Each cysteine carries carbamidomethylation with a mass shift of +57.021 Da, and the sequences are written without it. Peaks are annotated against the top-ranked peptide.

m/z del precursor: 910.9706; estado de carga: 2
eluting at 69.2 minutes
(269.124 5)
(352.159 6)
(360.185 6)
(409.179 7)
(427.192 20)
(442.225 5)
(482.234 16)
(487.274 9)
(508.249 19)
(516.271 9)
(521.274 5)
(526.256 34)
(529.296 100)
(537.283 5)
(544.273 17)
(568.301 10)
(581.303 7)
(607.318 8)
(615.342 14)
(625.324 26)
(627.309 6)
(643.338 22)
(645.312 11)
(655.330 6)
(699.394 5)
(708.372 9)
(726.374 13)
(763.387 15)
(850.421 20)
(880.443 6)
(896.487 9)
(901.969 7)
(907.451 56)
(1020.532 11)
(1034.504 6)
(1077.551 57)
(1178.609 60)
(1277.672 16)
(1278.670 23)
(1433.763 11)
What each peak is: 529.296 [y(5)], 763.387 [y(7)], 850.421 [y(8)], 907.451 [y(9)], 1020.532 [y(10)], 1077.551 [y(11)], 1178.609 [y(12)], 1277.672 [y(13)], 1433.763 [y(15)], 544.273 [b(7)], 643.338 [b(8)], 708.372 [y(15)-H2O++], 269.124 [b(4)-H2O], 427.192 [b(6)-H2O], 526.256 [b(7)-H2O], 625.324 [b(8)-H2O], 726.374 [b(9)-H2O], 896.487 [b(11)-H2O], 615.342 [a(8)], 901.969 [precursor-H2O++], 1278.670 [y(13) isotope]
ID: GTAGTGVVTGLGSSFPGDLK (90%)
Mods: none | Formula: C79H129N21O28 | Calculated mass: 1819.9316 Da | Matched intensity: 78% | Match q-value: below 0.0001 | Stretches of unproven order: G1-T5, G6-V7, S14-F15, P16-K20

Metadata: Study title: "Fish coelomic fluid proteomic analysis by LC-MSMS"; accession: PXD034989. Digestion enzyme: trypsin. The mass spectrometer was timsTOF Pro.